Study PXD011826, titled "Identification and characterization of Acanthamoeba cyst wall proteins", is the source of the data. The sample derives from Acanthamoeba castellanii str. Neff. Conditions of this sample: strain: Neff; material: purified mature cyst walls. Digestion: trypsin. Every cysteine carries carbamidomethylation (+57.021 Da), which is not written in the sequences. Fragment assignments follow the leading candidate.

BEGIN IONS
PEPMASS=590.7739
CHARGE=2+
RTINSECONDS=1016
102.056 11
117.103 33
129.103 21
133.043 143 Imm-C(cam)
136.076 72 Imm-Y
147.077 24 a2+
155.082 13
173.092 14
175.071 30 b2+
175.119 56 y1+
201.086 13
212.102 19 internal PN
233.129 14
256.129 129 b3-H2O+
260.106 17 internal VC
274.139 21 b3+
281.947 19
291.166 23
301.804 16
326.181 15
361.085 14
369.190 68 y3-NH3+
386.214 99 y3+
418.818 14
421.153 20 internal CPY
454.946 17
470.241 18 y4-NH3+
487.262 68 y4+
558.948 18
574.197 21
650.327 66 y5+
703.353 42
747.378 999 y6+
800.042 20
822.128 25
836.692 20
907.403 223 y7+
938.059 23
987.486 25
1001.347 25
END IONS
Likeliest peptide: SSVCPYTPNR
Probability: 99%
PTMs: only the fixed ones | Calculated monoisotopic mass: 1179.5343 Da | Error: -0.9 ppm | Explained intensity: 82% | Organism: Acanthamoeba castellanii | Residues whose order the peaks leave open: P8-N9